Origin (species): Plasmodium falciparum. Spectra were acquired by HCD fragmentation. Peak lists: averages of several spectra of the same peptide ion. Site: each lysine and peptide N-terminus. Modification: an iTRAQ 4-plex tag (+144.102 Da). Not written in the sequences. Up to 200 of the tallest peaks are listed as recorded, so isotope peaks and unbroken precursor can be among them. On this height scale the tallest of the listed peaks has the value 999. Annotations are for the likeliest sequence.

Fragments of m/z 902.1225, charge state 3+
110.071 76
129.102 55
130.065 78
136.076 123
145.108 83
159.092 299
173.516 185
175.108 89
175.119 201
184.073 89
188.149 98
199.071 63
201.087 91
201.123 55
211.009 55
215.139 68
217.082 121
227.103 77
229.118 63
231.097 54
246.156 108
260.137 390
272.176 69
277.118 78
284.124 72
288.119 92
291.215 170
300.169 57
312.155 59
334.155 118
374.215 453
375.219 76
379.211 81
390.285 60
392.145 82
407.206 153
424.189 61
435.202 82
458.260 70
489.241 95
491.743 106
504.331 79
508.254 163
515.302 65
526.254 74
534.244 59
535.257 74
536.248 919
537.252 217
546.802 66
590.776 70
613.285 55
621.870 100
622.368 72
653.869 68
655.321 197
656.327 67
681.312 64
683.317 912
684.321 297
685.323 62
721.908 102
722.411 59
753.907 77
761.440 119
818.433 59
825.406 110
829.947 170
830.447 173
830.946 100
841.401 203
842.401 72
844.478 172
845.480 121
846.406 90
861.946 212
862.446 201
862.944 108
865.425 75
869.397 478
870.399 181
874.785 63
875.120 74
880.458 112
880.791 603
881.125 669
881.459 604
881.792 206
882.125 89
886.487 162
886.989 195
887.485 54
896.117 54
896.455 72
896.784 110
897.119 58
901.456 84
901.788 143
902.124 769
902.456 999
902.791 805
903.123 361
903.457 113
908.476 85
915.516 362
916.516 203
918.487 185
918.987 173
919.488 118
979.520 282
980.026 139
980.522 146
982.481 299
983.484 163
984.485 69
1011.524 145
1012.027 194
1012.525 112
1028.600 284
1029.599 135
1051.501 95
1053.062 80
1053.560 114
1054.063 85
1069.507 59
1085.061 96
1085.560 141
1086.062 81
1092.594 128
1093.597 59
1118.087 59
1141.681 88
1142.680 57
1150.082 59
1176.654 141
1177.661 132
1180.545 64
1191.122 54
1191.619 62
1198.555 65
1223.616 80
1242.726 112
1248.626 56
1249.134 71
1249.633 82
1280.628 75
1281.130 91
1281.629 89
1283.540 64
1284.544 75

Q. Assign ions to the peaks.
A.
175.119  y1 +R
246.156  y2 +A
374.215  y3 +Q
489.241  y4 +D
761.440  y5 +K
908.476  y6 +M(+15.99)
979.520  y7 +A
1092.594  y8 +L
546.802  y8^2
653.869  y10^2 +TL
753.907  y12^2 +AE
818.433  y13^2 +E
861.946  y14^2 +S
918.487  y15^2 +L
1011.524  y16^2 +W
1085.061  y17^2 +F
260.137  b1 +D
407.206  b2 +F
536.248  b3 +E
683.317  b4 +F
869.397  b5 +W
982.481  b6 +L
1069.507  b7 +S
1198.555  b8 +E
844.478  y6-CH4SO
915.516  y7-CH4SO
1028.600  y8-CH4SO
1141.681  y9-CH4SO
1242.726  y10-CH4SO
621.870  y10-CH4SO^2
721.908  y12-CH4SO^2
829.947  y14-CH4SO^2
886.487  y15-CH4SO^2
1053.062  y17-CH4SO^2
1051.501  b7-H2O
1180.545  b8-H2O
379.211  a2
508.254  a3
655.321  a4
841.401  a5
880.791  prec-CH4SO^3
896.117  prec-H2O^3
902.124  prec^3
199.071  SE-H2O internal
201.087  EA internal
201.123  LS internal
215.139  TL internal
217.082  SE internal
231.097  ET internal
272.176  WL-CO internal
277.118  FE internal
288.119  SEA internal
300.169  WL internal
334.155  FW internal
424.189  FEF internal
159.092  immonium W
145.108  tag ion
375.219  y3 13C
537.252  b3 13C
622.368  y10-CH4SO^2 13C
656.327  a4 13C
684.321  b4 13C
685.323  b4 13C2
722.411  y12-CH4SO^2 13C
830.447  y14-CH4SO^2 13C
830.946  y14-CH4SO^2 13C2
842.401  a5 13C
845.480  y6-CH4SO 13C
862.446  y14^2 13C
862.944  y14^2 13C2
870.399  b5 13C
881.125  prec-CH4SO^3 13C
881.459  prec-CH4SO^3 13C2
881.792  prec-CH4SO^3 13C3
886.989  y15-CH4SO^2 13C
887.485  y15-CH4SO^2 13C2
896.455  prec-H2O^3 13C
896.784  prec-H2O^3 13C2
897.119  prec-H2O^3 13C3
902.456  prec^3 13C
902.791  prec^3 13C2
903.123  prec^3 13C3
916.516  y7-CH4SO 13C
918.987  y15^2 13C
919.488  y15^2 13C2
980.522  y7 13C
983.484  b6 13C
984.485  b6 13C2
1012.027  y16^2 13C
1012.525  y16^2 13C2
1029.599  y8-CH4SO 13C
1053.560  y17-CH4SO^2 13C
1054.063  y17-CH4SO^2 13C2
1085.560  y17^2 13C
1086.062  y17^2 13C2
1093.597  y8 13C
1142.680  y9-CH4SO 13C

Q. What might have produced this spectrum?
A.
1) DFEFWLSEAETLLAM(+15.99)KDQAR - high